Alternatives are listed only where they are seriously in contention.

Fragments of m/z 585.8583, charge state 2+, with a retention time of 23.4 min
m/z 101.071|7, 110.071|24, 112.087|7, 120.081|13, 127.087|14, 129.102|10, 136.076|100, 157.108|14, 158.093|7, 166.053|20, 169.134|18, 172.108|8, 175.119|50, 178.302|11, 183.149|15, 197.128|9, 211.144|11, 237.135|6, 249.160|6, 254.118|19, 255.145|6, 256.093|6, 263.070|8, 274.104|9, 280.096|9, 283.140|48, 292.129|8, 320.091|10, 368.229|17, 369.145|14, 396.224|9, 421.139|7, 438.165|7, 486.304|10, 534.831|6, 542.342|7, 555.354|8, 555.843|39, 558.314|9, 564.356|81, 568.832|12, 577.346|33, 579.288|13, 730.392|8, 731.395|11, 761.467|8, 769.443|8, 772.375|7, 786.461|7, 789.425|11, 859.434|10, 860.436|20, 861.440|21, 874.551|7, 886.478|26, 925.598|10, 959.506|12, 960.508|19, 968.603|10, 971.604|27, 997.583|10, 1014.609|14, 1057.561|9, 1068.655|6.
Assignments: none
Proposed peptide: no reliable match

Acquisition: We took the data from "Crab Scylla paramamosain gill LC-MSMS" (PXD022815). In terms of species, the sample is from Scylla paramamosain. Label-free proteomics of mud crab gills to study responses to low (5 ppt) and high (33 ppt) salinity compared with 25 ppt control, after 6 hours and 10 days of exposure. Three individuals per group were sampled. Proteins were subjected to digestion with trypsin. Mass spectrometer Orbitrap Fusion Lumos, fragmentation HCD.